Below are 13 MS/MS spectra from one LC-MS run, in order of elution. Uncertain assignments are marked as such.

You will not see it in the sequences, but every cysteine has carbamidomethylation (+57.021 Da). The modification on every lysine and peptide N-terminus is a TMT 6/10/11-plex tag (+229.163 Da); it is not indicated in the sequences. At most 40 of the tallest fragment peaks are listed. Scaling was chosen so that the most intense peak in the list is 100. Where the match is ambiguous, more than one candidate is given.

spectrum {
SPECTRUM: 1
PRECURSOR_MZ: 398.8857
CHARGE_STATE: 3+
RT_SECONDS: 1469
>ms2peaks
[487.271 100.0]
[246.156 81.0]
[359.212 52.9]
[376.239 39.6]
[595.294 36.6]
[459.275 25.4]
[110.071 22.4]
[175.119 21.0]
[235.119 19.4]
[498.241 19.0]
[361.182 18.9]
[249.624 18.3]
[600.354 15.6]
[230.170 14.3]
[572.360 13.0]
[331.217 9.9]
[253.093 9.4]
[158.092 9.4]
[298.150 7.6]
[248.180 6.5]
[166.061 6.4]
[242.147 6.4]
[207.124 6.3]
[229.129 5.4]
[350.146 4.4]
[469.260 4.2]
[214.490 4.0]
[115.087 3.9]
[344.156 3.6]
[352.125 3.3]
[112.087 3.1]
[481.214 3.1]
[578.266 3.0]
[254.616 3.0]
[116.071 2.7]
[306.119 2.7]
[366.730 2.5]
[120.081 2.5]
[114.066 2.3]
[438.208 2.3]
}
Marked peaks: [(110.071, "imm H"), (112.087, "imm R-NH3"), (158.092, "y1-NH3"), (175.119, "y1"), (207.124, "int. PH-CO"), (229.129, "y2-NH3"), (230.170, "cleaved tag"), (235.119, "int. PH"), (242.147, "int. QI"), (246.156, "y2"), (249.624, "y4²⁺"), (253.093, "int. HD"), (298.150, "y5²⁺"), (331.217, "a1"), (344.156, "y3-NH3"), (350.146, "int. PHD"), (359.212, "b1"), (361.182, "y3"), (459.275, "a2"), (469.260, "b2-H2O"), (481.214, "y4-NH3"), (487.271, "b2"), (498.241, "y4"), (572.360, "a3"), (578.266, "y5-NH3"), (595.294, "y5"), (600.354, "b3")]
Sequence: EQIPHDAR (0.99)
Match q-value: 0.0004

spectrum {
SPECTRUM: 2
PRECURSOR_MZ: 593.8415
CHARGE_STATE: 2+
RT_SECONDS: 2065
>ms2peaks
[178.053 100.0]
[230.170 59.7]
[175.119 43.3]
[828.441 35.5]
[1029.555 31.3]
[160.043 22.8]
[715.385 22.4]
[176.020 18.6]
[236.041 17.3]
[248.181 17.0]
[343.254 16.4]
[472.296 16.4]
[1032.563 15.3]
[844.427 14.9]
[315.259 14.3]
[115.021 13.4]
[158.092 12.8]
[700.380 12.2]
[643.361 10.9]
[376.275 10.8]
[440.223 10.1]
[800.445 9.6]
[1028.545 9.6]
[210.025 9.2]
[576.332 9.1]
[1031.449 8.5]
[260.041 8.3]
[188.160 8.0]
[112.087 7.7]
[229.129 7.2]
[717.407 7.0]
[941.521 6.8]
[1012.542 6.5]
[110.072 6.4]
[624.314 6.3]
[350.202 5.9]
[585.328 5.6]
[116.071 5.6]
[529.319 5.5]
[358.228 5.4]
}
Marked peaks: [(112.087, "imm R-NH3"), (158.092, "y1-NH3"), (175.119, "y1"), (229.129, "y2-NH3"), (230.170, "cleaved tag"), (315.259, "a1"), (343.254, "b1"), (472.296, "b2"), (529.319, "b3"), (585.328, "precursor-NH3²⁺"), (643.361, "b4"), (700.380, "b5"), (715.385, "y7"), (800.445, "a6"), (828.441, "b6"), (844.427, "y8"), (941.521, "b7")]
Sequence: LEGNGQLAR (0.99)
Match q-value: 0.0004

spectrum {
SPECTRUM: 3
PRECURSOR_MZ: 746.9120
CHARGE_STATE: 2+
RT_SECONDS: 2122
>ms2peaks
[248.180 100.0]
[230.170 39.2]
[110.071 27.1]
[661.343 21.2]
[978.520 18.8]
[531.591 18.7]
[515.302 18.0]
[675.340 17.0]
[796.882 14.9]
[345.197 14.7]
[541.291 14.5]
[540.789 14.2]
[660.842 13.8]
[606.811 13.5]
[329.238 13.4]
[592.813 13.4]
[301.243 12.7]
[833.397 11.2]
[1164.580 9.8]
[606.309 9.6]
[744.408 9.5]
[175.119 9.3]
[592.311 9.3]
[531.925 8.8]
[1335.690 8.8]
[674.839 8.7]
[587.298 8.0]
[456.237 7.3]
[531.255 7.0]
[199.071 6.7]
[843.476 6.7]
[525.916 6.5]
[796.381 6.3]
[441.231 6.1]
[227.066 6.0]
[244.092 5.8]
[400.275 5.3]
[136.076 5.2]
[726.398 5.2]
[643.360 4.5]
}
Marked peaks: [(175.119, "y1"), (230.170, "cleaved tag"), (244.092, "int. ADG"), (301.243, "a1"), (329.238, "b1"), (400.275, "b2"), (515.302, "b3"), (643.360, "b5"), (726.398, "b6-H2O"), (744.408, "b6"), (843.476, "b7"), (978.520, "y10"), (1164.580, "y12")]
Sequence: VADGATVVSTSTR (0.99)
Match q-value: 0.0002

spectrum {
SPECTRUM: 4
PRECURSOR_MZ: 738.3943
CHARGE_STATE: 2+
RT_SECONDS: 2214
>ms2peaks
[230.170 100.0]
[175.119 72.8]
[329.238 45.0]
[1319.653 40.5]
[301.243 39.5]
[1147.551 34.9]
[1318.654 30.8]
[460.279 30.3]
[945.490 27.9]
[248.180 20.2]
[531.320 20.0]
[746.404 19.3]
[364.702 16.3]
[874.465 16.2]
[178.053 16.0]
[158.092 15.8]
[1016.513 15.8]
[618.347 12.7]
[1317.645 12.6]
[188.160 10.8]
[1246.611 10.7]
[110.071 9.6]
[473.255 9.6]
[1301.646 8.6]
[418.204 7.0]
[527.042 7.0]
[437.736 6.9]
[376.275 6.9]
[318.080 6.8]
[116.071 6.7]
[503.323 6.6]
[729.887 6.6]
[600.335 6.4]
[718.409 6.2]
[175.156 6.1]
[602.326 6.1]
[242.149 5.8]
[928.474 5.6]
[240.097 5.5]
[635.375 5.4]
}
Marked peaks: [(158.092, "y1-NH3"), (175.119, "y1"), (230.170, "cleaved tag"), (242.149, "int. LQ"), (301.243, "a1"), (329.238, "b1"), (418.204, "y3"), (460.279, "b2"), (503.323, "a3"), (531.320, "b3"), (600.335, "b4-H2O"), (602.326, "y5"), (618.347, "b4"), (718.409, "a5"), (729.887, "precursor-NH3²⁺"), (746.404, "b5"), (874.465, "b6"), (928.474, "b7-NH3"), (1016.513, "y9"), (1147.551, "y10")]
Sequence: VMASQQALQDR (0.99)
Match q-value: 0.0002

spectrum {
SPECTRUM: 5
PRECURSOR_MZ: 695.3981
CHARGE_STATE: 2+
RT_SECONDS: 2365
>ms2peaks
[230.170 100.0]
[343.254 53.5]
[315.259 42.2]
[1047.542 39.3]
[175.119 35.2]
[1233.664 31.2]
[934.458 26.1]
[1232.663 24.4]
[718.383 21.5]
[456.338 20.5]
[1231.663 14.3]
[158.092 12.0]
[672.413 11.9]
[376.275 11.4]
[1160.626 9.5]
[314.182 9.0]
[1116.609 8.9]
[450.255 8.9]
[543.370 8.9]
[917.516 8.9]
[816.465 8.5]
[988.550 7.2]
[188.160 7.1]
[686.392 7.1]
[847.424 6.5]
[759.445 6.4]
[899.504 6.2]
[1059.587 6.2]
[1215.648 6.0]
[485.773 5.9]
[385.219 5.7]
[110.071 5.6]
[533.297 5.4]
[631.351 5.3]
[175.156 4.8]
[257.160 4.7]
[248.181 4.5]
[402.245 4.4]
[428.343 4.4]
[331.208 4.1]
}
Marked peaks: [(158.092, "y1-NH3"), (175.119, "y1"), (230.170, "cleaved tag"), (257.160, "y2-NH3"), (314.182, "y3-NH3"), (315.259, "a1"), (331.208, "y3"), (343.254, "b1"), (385.219, "y4-NH3"), (402.245, "y4"), (428.343, "a2"), (456.338, "b2"), (543.370, "b3"), (631.351, "y7"), (672.413, "b4"), (686.392, "precursor-H2O²⁺"), (718.383, "y8"), (759.445, "b5"), (816.465, "b6"), (847.424, "y9"), (899.504, "b7-H2O"), (917.516, "b7"), (934.458, "y10"), (988.550, "b8"), (1047.542, "y11"), (1059.587, "b9"), (1116.609, "b10")]
Sequence: IISESGTAAGVR (0.50); alternatively ILSESGTAAGVR (0.50)
The sequence fits with Ile and with Leu.

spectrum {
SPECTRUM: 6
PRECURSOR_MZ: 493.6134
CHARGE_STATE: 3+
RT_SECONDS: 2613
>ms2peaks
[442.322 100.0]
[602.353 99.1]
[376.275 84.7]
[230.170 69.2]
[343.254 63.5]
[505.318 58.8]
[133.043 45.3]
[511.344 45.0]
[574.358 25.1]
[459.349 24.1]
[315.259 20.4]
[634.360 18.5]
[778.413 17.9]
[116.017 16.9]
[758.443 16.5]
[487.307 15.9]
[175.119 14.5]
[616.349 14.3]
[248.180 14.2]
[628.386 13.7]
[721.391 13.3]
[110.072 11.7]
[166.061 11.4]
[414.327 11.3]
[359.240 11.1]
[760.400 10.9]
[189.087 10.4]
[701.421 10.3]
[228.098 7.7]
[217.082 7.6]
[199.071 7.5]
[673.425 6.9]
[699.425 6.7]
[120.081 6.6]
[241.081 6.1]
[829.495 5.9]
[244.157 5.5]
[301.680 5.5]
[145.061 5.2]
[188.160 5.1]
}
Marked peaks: [(133.043, "imm C(cam)"), (145.061, "int. GS"), (189.087, "int. SE-CO"), (199.071, "int. SE-H2O"), (217.082, "int. SE"), (230.170, "cleaved tag"), (244.157, "y2-H2O²⁺"), (315.259, "a1"), (343.254, "b1"), (376.275, "y1"), (414.327, "a2"), (442.322, "b2"), (487.307, "y2-H2O"), (505.318, "y2"), (574.358, "a3"), (602.353, "b3"), (616.349, "y3-H2O"), (634.360, "y3"), (673.425, "a4"), (701.421, "b4"), (721.391, "y4"), (758.443, "b5"), (760.400, "y5-H2O"), (778.413, "y5")]
Sequence: LVCVGSEEK (0.99)
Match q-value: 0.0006

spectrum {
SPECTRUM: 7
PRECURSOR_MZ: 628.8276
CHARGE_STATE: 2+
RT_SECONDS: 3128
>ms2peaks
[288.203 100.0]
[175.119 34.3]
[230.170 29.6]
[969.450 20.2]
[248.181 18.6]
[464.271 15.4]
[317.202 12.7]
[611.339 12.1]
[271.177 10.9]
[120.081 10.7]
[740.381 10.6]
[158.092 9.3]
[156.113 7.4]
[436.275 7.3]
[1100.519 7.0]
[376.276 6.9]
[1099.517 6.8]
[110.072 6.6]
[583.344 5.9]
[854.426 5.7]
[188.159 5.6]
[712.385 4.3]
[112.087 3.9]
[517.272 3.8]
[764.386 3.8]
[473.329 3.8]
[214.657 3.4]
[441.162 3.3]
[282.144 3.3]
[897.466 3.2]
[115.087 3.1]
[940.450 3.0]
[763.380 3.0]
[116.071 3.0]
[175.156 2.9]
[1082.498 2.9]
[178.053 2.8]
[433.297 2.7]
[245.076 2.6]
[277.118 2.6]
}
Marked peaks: [(112.087, "imm R-NH3"), (120.081, "imm F"), (158.092, "y1-NH3"), (175.119, "y1"), (230.170, "cleaved tag"), (271.177, "y2-NH3"), (277.118, "int. FE"), (288.203, "y2"), (317.202, "b1"), (436.275, "a2"), (464.271, "b2"), (517.272, "y4"), (583.344, "a3"), (611.339, "b3"), (712.385, "a4"), (740.381, "b4"), (854.426, "b5"), (940.450, "y7"), (969.450, "b6")]
Sequence: SFFENDLR (0.99)
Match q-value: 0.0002

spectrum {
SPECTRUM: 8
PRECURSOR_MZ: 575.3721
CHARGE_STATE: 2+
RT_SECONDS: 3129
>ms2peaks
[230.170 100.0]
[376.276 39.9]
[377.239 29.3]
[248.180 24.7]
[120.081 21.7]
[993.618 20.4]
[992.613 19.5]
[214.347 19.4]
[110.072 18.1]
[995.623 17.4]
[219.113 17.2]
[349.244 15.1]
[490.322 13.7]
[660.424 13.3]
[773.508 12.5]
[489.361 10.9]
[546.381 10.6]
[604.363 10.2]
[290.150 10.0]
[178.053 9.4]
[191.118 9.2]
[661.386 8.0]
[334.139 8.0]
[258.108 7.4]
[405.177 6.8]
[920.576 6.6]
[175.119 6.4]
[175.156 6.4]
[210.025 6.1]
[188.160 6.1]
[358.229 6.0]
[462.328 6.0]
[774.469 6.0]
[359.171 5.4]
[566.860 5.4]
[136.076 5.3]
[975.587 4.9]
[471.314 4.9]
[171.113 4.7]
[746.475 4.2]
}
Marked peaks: [(120.081, "imm F"), (230.170, "cleaved tag"), (349.244, "a1"), (376.276, "y1"), (377.239, "b1"), (462.328, "a2"), (489.361, "y2"), (490.322, "b2"), (546.381, "y3"), (566.860, "precursor-NH3²⁺"), (604.363, "b4"), (660.424, "y5"), (661.386, "b5"), (746.475, "a6"), (773.508, "y6"), (774.469, "b6")]
Sequence: FIGGGLK (0.99)
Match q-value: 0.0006

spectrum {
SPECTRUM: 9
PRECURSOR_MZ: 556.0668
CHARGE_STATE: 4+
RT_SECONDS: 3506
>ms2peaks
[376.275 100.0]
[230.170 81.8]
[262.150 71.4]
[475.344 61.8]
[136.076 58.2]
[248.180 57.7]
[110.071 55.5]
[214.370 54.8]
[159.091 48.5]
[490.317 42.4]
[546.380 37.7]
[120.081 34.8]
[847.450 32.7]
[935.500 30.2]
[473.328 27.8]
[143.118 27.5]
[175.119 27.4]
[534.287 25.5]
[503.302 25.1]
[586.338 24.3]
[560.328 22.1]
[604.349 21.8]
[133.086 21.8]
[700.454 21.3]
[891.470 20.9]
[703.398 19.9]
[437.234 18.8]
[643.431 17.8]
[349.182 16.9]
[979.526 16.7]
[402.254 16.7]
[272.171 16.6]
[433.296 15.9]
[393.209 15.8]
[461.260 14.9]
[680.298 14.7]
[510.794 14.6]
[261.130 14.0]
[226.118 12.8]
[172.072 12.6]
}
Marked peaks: [(136.076, "imm Y"), (159.091, "imm W"), (226.118, "int. GPA"), (230.170, "cleaved tag"), (376.275, "y1"), (402.254, "b2"), (475.344, "y2"), (503.302, "b3"), (546.380, "y3"), (586.338, "b4-H2O"), (604.349, "b4"), (643.431, "y4"), (700.454, "y5"), (847.450, "b6")]
Sequence: TATTWGYNGNLLGPAVK (0.99)
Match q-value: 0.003

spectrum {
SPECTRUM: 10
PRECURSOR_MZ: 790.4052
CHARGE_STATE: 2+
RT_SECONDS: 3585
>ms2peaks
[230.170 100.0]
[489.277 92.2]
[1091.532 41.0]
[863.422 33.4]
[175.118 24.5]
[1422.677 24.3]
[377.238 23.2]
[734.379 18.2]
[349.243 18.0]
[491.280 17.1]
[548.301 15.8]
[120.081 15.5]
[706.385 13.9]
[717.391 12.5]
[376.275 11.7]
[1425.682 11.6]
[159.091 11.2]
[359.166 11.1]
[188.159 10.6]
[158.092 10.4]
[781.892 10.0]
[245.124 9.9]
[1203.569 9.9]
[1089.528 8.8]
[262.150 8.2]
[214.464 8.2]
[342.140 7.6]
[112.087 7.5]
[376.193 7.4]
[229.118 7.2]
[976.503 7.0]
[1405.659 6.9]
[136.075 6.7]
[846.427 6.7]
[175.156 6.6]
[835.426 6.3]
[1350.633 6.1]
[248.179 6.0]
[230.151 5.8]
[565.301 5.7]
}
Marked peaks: [(112.087, "imm R-NH3"), (120.081, "imm F"), (158.092, "y1-NH3"), (159.091, "imm W"), (175.118, "y1"), (229.118, "int. LD"), (230.170, "cleaved tag"), (245.124, "y2-NH3"), (262.150, "y2"), (349.243, "a1"), (359.166, "y3-NH3"), (376.193, "y3"), (377.238, "b1"), (489.277, "y4"), (491.280, "b2"), (548.301, "b3"), (706.385, "a4"), (717.391, "y6"), (734.379, "b4"), (781.892, "precursor-NH3²⁺"), (835.426, "a5"), (846.427, "y7"), (863.422, "b5"), (976.503, "b6"), (1089.528, "y9"), (1091.532, "b7"), (1203.569, "y10")]
Sequence: FNGWELDINSR (0.99)
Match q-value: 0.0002

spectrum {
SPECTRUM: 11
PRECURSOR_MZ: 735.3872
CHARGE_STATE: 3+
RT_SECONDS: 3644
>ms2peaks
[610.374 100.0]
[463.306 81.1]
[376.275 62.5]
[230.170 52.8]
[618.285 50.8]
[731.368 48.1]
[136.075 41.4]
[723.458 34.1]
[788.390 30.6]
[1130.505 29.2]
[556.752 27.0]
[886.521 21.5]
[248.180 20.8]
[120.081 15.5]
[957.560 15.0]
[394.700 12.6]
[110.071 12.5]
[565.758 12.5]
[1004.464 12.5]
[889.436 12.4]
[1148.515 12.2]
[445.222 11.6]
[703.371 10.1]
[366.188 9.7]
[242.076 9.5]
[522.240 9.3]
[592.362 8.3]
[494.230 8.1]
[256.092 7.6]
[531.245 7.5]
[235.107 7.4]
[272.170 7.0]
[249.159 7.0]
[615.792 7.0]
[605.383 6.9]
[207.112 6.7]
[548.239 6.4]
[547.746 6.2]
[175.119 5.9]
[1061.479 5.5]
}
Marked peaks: [(120.081, "imm F"), (136.075, "imm Y"), (207.112, "int. AY-CO"), (230.170, "cleaved tag"), (235.107, "int. AY"), (376.275, "y1"), (463.306, "y2"), (592.362, "y3-H2O"), (610.374, "y3"), (618.285, "b4"), (703.371, "a5"), (723.458, "y4"), (731.368, "b5"), (788.390, "b6"), (886.521, "y5"), (889.436, "b7"), (957.560, "y6"), (1004.464, "b8"), (1061.479, "b9"), (1130.505, "b10-H2O"), (1148.515, "b10")]
Sequence: CGGNLGTDGSVAYLFSK (0.99)
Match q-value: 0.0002

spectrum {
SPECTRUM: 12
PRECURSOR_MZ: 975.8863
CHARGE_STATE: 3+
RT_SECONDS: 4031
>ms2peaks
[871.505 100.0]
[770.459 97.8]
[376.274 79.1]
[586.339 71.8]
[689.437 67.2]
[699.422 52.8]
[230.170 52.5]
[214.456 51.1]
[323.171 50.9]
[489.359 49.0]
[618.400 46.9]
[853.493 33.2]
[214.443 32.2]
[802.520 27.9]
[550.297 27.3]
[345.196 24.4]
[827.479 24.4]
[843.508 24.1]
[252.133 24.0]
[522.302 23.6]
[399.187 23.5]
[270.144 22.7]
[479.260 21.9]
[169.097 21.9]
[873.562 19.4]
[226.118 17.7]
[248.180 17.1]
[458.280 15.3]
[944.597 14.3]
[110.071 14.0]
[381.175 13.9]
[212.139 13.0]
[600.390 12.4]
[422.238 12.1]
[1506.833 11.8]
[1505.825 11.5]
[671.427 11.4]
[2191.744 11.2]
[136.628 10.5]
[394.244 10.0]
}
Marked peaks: [(169.097, "int. AP"), (226.118, "int. PQ"), (230.170, "cleaved tag"), (252.133, "int. ATP-H2O"), (270.144, "int. ATP"), (323.171, "int. PPQ"), (345.196, "b1"), (376.274, "y1"), (399.187, "int. PATE"), (422.238, "int. PPQV"), (458.280, "b2"), (479.260, "int. PPQVG"), (489.359, "y2"), (550.297, "int. PPQVGA"), (586.339, "b3"), (600.390, "y3-H2O"), (618.400, "y3"), (671.427, "y4-H2O"), (689.437, "y4"), (699.422, "b4"), (770.459, "b5"), (802.520, "y5"), (843.508, "a6"), (853.493, "b6-H2O"), (871.505, "b6"), (873.562, "y6"), (944.597, "y7"), (1505.825, "y12"), (1506.833, "y12 iso1")]
Sequence: DIQLATPPQVGAPATEYAALAELK (0.99)
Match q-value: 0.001

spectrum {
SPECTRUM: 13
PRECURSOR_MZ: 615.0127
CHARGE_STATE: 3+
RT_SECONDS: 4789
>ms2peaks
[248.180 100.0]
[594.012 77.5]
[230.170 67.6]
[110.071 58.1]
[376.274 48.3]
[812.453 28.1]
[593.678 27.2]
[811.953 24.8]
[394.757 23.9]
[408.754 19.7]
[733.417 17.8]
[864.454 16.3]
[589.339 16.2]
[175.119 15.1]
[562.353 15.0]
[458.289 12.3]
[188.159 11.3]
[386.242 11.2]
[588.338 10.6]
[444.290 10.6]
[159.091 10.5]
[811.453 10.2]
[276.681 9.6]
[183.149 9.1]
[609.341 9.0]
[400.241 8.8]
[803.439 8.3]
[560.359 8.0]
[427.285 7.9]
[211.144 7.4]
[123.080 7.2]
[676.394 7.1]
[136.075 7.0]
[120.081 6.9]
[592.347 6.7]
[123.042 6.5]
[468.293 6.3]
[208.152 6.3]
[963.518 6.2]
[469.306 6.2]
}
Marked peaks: [(110.071, "imm H"), (159.091, "imm W"), (230.170, "cleaved tag"), (376.274, "y1"), (469.306, "b2-CH4SO"), (562.353, "y2"), (593.678, "precursor-CH4SO³⁺"), (609.341, "precursor-NH3³⁺"), (676.394, "y3"), (733.417, "y4"), (864.454, "y5"), (963.518, "y6")]
Sequence: M[Oxidation]RHPLVMGNWK (0.99)
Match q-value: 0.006

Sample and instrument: For digestion, trypsin was used.